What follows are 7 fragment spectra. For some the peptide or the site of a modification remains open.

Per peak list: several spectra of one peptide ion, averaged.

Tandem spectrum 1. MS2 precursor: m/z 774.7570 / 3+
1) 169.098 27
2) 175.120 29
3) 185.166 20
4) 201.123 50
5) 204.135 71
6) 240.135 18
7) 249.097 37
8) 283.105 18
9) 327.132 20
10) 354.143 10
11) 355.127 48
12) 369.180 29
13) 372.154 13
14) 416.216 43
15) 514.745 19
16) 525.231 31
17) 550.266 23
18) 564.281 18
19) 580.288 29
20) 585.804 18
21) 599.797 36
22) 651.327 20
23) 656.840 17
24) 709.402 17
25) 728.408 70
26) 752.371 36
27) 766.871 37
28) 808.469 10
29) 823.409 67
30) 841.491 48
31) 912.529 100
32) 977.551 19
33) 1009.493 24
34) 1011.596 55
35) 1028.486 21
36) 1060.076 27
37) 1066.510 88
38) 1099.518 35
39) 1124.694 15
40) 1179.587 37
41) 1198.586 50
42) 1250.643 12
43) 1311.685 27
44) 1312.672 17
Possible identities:
1) APAEPQRYDAVLVAIGRVPN(deam)GK (0.99)
Bond coverage: 12 of 21 | Stretches of unproven order: A1-P2, P5-D9, G16-V18, P19-N20, G21-K22
Assigned peaks:
1) 169.098 27 (b2)
2) 175.120 29 (?)
3) 185.166 20 (?)
4) 201.123 50 (?)
5) 204.135 71 (y2)
6) 240.135 18 (b3)
7) 249.097 37 (?)
8) 283.105 18 (?)
9) 327.132 20 (?)
10) 354.143 10 (?)
11) 355.127 48 (?)
12) 369.180 29 (b4)
13) 372.154 13 (?)
14) 416.216 43 (y4)
15) 514.745 19 (b9++)
16) 525.231 31 (?)
17) 550.266 23 (b10++)
18) 564.281 18 (?)
19) 580.288 29 (?)
20) 585.804 18 (?)
21) 599.797 36 (b11++)
22) 651.327 20 (?)
23) 656.840 17 (?)
24) 709.402 17 (?)
25) 728.408 70 (y7)
26) 752.371 36 (?)
27) 766.871 37 (?)
28) 808.469 10 (?)
29) 823.409 67 (?)
30) 841.491 48 (y8)
31) 912.529 100 (y9)
32) 977.551 19 (y18++)
33) 1009.493 24 (?)
34) 1011.596 55 (y10)
35) 1028.486 21 (b9)
36) 1060.076 27 (b20++)
37) 1066.510 88 (?)
38) 1099.518 35 (b10)
39) 1124.694 15 (y11)
40) 1179.587 37 (?)
41) 1198.586 50 (b11)
42) 1250.643 12 (?)
43) 1311.685 27 (b12)
44) 1312.672 17 (b12 13C)

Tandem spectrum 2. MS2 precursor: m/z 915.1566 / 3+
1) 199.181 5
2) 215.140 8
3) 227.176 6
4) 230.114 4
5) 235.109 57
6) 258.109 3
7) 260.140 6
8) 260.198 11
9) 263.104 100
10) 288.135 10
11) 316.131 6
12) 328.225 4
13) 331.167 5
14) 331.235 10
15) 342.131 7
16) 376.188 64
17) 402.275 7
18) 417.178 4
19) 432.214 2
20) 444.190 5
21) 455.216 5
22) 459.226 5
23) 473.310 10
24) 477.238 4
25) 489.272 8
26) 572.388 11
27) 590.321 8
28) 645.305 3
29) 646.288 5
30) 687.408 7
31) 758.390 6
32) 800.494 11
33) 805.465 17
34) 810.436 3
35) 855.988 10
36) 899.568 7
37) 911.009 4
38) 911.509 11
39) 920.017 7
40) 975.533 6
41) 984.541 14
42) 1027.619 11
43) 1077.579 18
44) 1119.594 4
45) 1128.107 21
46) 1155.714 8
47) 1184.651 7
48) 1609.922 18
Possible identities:
1) DFLLTWEQTPDELKQVLDVAAALK (0.99)
Bond coverage: 17 of 23 | Stretches of unproven order: D1-F2, P10-L13, D18-V19, L23-K24
Assigned peaks:
1) 199.181 5 (int(LL-CO))
2) 215.140 8 (int(LT))
3) 227.176 6 (int(LL))
4) 230.114 4 (int(QT))
5) 235.109 57 (a2)
6) 258.109 3 (int(EQ))
7) 260.140 6 (int(TW-CO))
8) 260.198 11 (y2)
9) 263.104 100 (b2)
10) 288.135 10 (int(TW))
11) 316.131 6 (int(WE))
12) 328.225 4 (int(LLT))
13) 331.167 5 (?)
14) 331.235 10 (y3)
15) 342.131 7 (int(PDE))
16) 376.188 64 (b3)
17) 402.275 7 (y4)
18) 417.178 4 (int(TWE))
19) 432.214 2 (?)
20) 444.190 5 (int(WEQ))
21) 455.216 5 (int(PDEL))
22) 459.226 5 (?)
23) 473.310 10 (y5)
24) 477.238 4 (?)
25) 489.272 8 (b4)
26) 572.388 11 (?)
27) 590.321 8 (b5)
28) 645.305 3 (?)
29) 646.288 5 (?)
30) 687.408 7 (y7)
31) 758.390 6 (b6-H2O)
32) 800.494 11 (y8)
33) 805.465 17 (y15++)
34) 810.436 3 (?)
35) 855.988 10 (y16++)
36) 899.568 7 (y9)
37) 911.009 4 (y17-H2O++)
38) 911.509 11 (y17-NH3++)
39) 920.017 7 (y17++)
40) 975.533 6 (y18-H2O++)
41) 984.541 14 (y18++)
42) 1027.619 11 (y10)
43) 1077.579 18 (y19++)
44) 1119.594 4 (y20-NH3++)
45) 1128.107 21 (y20++)
46) 1155.714 8 (y11)
47) 1184.651 7 (y21++)
48) 1609.922 18 (y15)

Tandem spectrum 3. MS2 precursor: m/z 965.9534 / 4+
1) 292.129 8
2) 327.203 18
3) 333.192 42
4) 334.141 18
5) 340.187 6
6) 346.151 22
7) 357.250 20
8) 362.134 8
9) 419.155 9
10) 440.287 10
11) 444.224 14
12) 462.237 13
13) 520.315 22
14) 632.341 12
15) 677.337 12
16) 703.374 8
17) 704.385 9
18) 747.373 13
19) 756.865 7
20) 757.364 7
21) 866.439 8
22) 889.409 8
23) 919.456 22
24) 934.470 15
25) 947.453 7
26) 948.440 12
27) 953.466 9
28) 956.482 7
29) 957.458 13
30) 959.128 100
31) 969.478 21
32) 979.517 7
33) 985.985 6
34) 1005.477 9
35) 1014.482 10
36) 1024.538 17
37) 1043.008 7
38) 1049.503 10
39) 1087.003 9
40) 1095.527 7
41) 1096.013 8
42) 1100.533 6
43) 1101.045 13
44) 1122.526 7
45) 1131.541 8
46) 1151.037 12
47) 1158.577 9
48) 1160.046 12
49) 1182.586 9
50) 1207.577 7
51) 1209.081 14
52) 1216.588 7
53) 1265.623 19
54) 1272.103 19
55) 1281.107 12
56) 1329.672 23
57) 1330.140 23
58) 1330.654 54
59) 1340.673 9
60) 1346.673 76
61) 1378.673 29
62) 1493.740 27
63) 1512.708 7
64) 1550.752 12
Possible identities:
1) DAFVQGEDIVLSEEN(deam)EFPTQVGDASGTPHLSVGC(cam)VR (0.60)
2) something else (0.40)
Assigned peaks:
1) 292.129 8 (?)
2) 327.203 18 (?)
3) 333.192 42 (?)
4) 334.141 18 (b3)
5) 340.187 6 (?)
6) 346.151 22 (?)
7) 357.250 20 (?)
8) 362.134 8 (?)
9) 419.155 9 (?)
10) 440.287 10 (?)
11) 444.224 14 (?)
12) 462.237 13 (?)
13) 520.315 22 (?)
14) 632.341 12 (?)
15) 677.337 12 (y6)
16) 703.374 8 (?)
17) 704.385 9 (?)
18) 747.373 13 (?)
19) 756.865 7 (y15++)
20) 757.364 7 (y15++ 13C)
21) 866.439 8 (?)
22) 889.409 8 (?)
23) 919.456 22 (?)
24) 934.470 15 (?)
25) 947.453 7 (?)
26) 948.440 12 (?)
27) 953.466 9 (?)
28) 956.482 7 (?)
29) 957.458 13 (?)
30) 959.128 100 (?)
31) 969.478 21 (y19++)
32) 979.517 7 (?)
33) 985.985 6 (?)
34) 1005.477 9 (?)
35) 1014.482 10 (?)
36) 1024.538 17 (y9)
37) 1043.008 7 (y20++)
38) 1049.503 10 (?)
39) 1087.003 9 (?)
40) 1095.527 7 (?)
41) 1096.013 8 (?)
42) 1100.533 6 (?)
43) 1101.045 13 (?)
44) 1122.526 7 (?)
45) 1131.541 8 (?)
46) 1151.037 12 (?)
47) 1158.577 9 (?)
48) 1160.046 12 (?)
49) 1182.586 9 (y11)
50) 1207.577 7 (?)
51) 1209.081 14 (?)
52) 1216.588 7 (?)
53) 1265.623 19 (?)
54) 1272.103 19 (?)
55) 1281.107 12 (?)
56) 1329.672 23 (?)
57) 1330.140 23 (?)
58) 1330.654 54 (?)
59) 1340.673 9 (y13)
60) 1346.673 76 (?)
61) 1378.673 29 (?)
62) 1493.740 27 (?)
63) 1512.708 7 (y15)
64) 1550.752 12 (?)

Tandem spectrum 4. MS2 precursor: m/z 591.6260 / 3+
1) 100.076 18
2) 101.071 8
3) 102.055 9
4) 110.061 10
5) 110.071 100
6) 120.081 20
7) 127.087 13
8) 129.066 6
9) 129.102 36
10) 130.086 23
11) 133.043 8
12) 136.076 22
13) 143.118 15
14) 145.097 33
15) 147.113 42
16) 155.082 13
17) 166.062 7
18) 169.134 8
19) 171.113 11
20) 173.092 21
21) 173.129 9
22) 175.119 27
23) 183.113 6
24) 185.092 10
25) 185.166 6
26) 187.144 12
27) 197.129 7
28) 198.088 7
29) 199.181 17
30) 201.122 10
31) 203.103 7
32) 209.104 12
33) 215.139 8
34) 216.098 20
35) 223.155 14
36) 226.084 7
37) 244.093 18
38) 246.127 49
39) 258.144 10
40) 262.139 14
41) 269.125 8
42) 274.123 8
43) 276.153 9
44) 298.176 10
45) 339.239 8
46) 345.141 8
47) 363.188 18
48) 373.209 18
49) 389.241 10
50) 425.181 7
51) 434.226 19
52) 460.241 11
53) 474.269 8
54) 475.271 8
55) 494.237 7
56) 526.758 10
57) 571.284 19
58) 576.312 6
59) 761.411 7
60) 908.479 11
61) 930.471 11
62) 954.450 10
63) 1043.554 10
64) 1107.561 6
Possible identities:
1) ATNELHLM(ox)YLHATDK (0.99)
Bond coverage: 7 of 14 | Stretches of unproven order: A1-T2, N3-H6, L7-L10
Assigned peaks:
1) 100.076 18 (?)
2) 101.071 8 (?)
3) 102.055 9 (immonium E)
4) 110.061 10 (?)
5) 110.071 100 (immonium H)
6) 120.081 20 (?)
7) 127.087 13 (?)
8) 129.066 6 (?)
9) 129.102 36 (y1-H2O)
10) 130.086 23 (y1-NH3)
11) 133.043 8 (?)
12) 136.076 22 (immonium Y)
13) 143.118 15 (?)
14) 145.097 33 (a2)
15) 147.113 42 (y1)
16) 155.082 13 (b2-H2O)
17) 166.062 7 (?)
18) 169.134 8 (?)
19) 171.113 11 (?)
20) 173.092 21 (b2)
21) 173.129 9 (?)
22) 175.119 27 (?)
23) 183.113 6 (?)
24) 185.092 10 (?)
25) 185.166 6 (?)
26) 187.144 12 (?)
27) 197.129 7 (?)
28) 198.088 7 (?)
29) 199.181 17 (?)
30) 201.122 10 (?)
31) 203.103 7 (?)
32) 209.104 12 (y4-NH3++)
33) 215.139 8 (?)
34) 216.098 20 (?)
35) 223.155 14 (?)
36) 226.084 7 (?)
37) 244.093 18 (?)
38) 246.127 49 (?)
39) 258.144 10 (?)
40) 262.139 14 (y2)
41) 269.125 8 (b3-H2O)
42) 274.123 8 (?)
43) 276.153 9 (?)
44) 298.176 10 (?)
45) 339.239 8 (?)
46) 345.141 8 (int(TNE))
47) 363.188 18 (y3)
48) 373.209 18 (?)
49) 389.241 10 (?)
50) 425.181 7 (int(HATD))
51) 434.226 19 (y4)
52) 460.241 11 (?)
53) 474.269 8 (?)
54) 475.271 8 (?)
55) 494.237 7 (int(NELH))
56) 526.758 10 (?)
57) 571.284 19 (y5)
58) 576.312 6 (?)
59) 761.411 7 (?)
60) 908.479 11 (?)
61) 930.471 11 (y8-CH4SO)
62) 954.450 10 (?)
63) 1043.554 10 (y9-CH4SO)
64) 1107.561 6 (y9)

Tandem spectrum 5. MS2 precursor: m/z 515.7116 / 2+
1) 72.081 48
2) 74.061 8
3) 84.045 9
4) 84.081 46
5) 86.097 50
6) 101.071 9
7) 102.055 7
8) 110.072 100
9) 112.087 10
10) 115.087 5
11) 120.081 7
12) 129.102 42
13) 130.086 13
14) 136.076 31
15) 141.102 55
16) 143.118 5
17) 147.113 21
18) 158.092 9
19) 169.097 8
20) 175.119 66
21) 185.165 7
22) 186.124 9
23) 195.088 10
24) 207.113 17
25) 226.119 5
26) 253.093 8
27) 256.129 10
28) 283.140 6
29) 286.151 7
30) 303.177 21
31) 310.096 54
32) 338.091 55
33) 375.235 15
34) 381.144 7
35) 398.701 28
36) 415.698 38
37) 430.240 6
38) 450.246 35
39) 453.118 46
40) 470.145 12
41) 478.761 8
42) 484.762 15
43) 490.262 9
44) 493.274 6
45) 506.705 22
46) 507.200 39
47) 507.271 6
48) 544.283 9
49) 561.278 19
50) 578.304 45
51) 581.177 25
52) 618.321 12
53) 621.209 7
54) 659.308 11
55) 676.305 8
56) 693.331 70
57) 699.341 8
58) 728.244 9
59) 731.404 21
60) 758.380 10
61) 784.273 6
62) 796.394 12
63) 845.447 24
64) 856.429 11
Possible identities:
1) C(pyrocam)GHDQFQR (0.99)
Bond coverage: 6 of 7 | Stretches of unproven order: C1-G2
Assigned peaks:
1) 72.081 48 (?)
2) 74.061 8 (?)
3) 84.045 9 (immonium Q-NH3)
4) 84.081 46 (?)
5) 86.097 50 (?)
6) 101.071 9 (immonium Q)
7) 102.055 7 (?)
8) 110.072 100 (immonium H)
9) 112.087 10 (immonium R-NH3)
10) 115.087 5 (?)
11) 120.081 7 (immonium F)
12) 129.102 42 (?)
13) 130.086 13 (?)
14) 136.076 31 (?)
15) 141.102 55 (?)
16) 143.118 5 (?)
17) 147.113 21 (?)
18) 158.092 9 (y1-NH3)
19) 169.097 8 (?)
20) 175.119 66 (y1)
21) 185.165 7 (?)
22) 186.124 9 (?)
23) 195.088 10 (int(GH))
24) 207.113 17 (?)
25) 226.119 5 (?)
26) 253.093 8 (int(HD))
27) 256.129 10 (?)
28) 283.140 6 (?)
29) 286.151 7 (y2-NH3)
30) 303.177 21 (y2)
31) 310.096 54 (a3)
32) 338.091 55 (b3)
33) 375.235 15 (?)
34) 381.144 7 (?)
35) 398.701 28 (?)
36) 415.698 38 (y6++)
37) 430.240 6 (?)
38) 450.246 35 (y3)
39) 453.118 46 (b4)
40) 470.145 12 (?)
41) 478.761 8 (?)
42) 484.762 15 (?)
43) 490.262 9 (?)
44) 493.274 6 (?)
45) 506.705 22 (precursor-H2O++)
46) 507.200 39 (precursor-NH3++)
47) 507.271 6 (?)
48) 544.283 9 (?)
49) 561.278 19 (y4-NH3)
50) 578.304 45 (y4)
51) 581.177 25 (b5)
52) 618.321 12 (?)
53) 621.209 7 (?)
54) 659.308 11 (?)
55) 676.305 8 (y5-NH3)
56) 693.331 70 (y5)
57) 699.341 8 (?)
58) 728.244 9 (b6)
59) 731.404 21 (?)
60) 758.380 10 (?)
61) 784.273 6 (?)
62) 796.394 12 (?)
63) 845.447 24 (?)
64) 856.429 11 (?)

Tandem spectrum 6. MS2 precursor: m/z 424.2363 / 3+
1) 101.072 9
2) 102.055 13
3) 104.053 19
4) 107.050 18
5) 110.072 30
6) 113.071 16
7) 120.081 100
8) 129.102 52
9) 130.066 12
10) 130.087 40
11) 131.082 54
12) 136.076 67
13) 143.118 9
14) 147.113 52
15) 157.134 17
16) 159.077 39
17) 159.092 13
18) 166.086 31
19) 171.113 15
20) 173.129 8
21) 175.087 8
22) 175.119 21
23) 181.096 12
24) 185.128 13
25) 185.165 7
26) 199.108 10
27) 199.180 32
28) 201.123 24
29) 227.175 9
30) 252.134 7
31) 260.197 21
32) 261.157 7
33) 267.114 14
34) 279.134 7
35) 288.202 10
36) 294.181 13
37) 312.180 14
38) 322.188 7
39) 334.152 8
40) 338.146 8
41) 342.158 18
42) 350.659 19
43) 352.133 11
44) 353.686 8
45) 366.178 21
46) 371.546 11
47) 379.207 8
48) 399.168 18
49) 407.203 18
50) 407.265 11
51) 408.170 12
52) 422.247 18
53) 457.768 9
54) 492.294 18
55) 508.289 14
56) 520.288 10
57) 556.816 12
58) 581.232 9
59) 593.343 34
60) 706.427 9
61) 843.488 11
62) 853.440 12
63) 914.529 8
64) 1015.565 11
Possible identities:
1) ASPTAHIWFLK (0.99)
Bond coverage: 9 of 10 | Stretches of unproven order: A1-S2
Assigned peaks:
1) 101.072 9 (?)
2) 102.055 13 (?)
3) 104.053 19 (?)
4) 107.050 18 (?)
5) 110.072 30 (immonium H)
6) 113.071 16 (?)
7) 120.081 100 (immonium F)
8) 129.102 52 (y1-H2O)
9) 130.066 12 (?)
10) 130.087 40 (y1-NH3)
11) 131.082 54 (a2)
12) 136.076 67 (?)
13) 143.118 9 (?)
14) 147.113 52 (y1)
15) 157.134 17 (?)
16) 159.077 39 (b2)
17) 159.092 13 (immonium W)
18) 166.086 31 (?)
19) 171.113 15 (int(PT-CO))
20) 173.129 8 (?)
21) 175.087 8 (?)
22) 175.119 21 (?)
23) 181.096 12 (int(PT-H2O))
24) 185.128 13 (?)
25) 185.165 7 (?)
26) 199.108 10 (int(PT))
27) 199.180 32 (?)
28) 201.123 24 (?)
29) 227.175 9 (?)
30) 252.134 7 (?)
31) 260.197 21 (y2)
32) 261.157 7 (int(FL))
33) 267.114 14 (?)
34) 279.134 7 (?)
35) 288.202 10 (?)
36) 294.181 13 (?)
37) 312.180 14 (?)
38) 322.188 7 (int(AHI))
39) 334.152 8 (int(WF))
40) 338.146 8 (?)
41) 342.158 18 (?)
42) 350.659 19 (?)
43) 352.133 11 (?)
44) 353.686 8 (?)
45) 366.178 21 (?)
46) 371.546 11 (y9+++)
47) 379.207 8 (?)
48) 399.168 18 (?)
49) 407.203 18 (int(PTAH))
50) 407.265 11 (y3)
51) 408.170 12 (?)
52) 422.247 18 (y6++)
53) 457.768 9 (y7++)
54) 492.294 18 (?)
55) 508.289 14 (y8++)
56) 520.288 10 (int(PTAHI))
57) 556.816 12 (y9++)
58) 581.232 9 (?)
59) 593.343 34 (y4)
60) 706.427 9 (y5)
61) 843.488 11 (y6)
62) 853.440 12 (?)
63) 914.529 8 (y7)
64) 1015.565 11 (y8)

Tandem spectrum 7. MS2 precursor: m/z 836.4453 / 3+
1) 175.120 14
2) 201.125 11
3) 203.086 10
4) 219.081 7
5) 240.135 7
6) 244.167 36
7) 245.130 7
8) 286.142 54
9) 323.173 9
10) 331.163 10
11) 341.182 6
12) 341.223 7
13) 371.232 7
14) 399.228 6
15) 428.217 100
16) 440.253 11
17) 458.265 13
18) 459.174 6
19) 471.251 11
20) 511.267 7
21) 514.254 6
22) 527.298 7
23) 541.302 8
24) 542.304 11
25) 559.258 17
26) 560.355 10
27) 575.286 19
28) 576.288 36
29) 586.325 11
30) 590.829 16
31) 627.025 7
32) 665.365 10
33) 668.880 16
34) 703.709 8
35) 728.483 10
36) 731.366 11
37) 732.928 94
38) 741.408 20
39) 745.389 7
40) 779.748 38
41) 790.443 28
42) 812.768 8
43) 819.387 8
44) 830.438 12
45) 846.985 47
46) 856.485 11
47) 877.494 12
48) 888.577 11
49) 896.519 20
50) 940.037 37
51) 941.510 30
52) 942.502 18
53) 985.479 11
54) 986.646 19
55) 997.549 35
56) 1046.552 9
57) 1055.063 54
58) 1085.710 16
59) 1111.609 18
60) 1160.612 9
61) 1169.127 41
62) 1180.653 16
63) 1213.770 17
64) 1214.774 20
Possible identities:
1) AVDLDDSVLDKRPPQLSGGQLQR (0.99)
Bond coverage: 15 of 22 | Stretches of unproven order: P14-Q20, L21-Q22
Assigned peaks:
1) 175.120 14 (y1)
2) 201.125 11 (int(LS))
3) 203.086 10 (?)
4) 219.081 7 (?)
5) 240.135 7 (?)
6) 244.167 36 (?)
7) 245.130 7 (?)
8) 286.142 54 (b3)
9) 323.173 9 (int(PPQ))
10) 331.163 10 (?)
11) 341.182 6 (?)
12) 341.223 7 (?)
13) 371.232 7 (a4)
14) 399.228 6 (b4)
15) 428.217 100 (?)
16) 440.253 11 (?)
17) 458.265 13 (?)
18) 459.174 6 (int(DLDD))
19) 471.251 11 (?)
20) 511.267 7 (?)
21) 514.254 6 (b5)
22) 527.298 7 (y4-NH3)
23) 541.302 8 (?)
24) 542.304 11 (y10++)
25) 559.258 17 (?)
26) 560.355 10 (?)
27) 575.286 19 (?)
28) 576.288 36 (?)
29) 586.325 11 (?)
30) 590.829 16 (y11++)
31) 627.025 7 (?)
32) 665.365 10 (?)
33) 668.880 16 (y12++)
34) 703.709 8 (?)
35) 728.483 10 (?)
36) 731.366 11 (?)
37) 732.928 94 (y13++)
38) 741.408 20 (y20+++)
39) 745.389 7 (?)
40) 779.748 38 (y21+++)
41) 790.443 28 (y14++)
42) 812.768 8 (y22+++)
43) 819.387 8 (?)
44) 830.438 12 (?)
45) 846.985 47 (y15++)
46) 856.485 11 (?)
47) 877.494 12 (?)
48) 888.577 11 (?)
49) 896.519 20 (y16++)
50) 940.037 37 (y17++)
51) 941.510 30 (?)
52) 942.502 18 (?)
53) 985.479 11 (?)
54) 986.646 19 (?)
55) 997.549 35 (y18++)
56) 1046.552 9 (b20++)
57) 1055.063 54 (y19++)
58) 1085.710 16 (?)
59) 1111.609 18 (y20++)
60) 1160.612 9 (y21-NH3++)
61) 1169.127 41 (y21++)
62) 1180.653 16 (y11)
63) 1213.770 17 (?)
64) 1214.774 20 (?)

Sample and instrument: Species sampled: Escherichia coli. MS2 fragmentation method: HCD.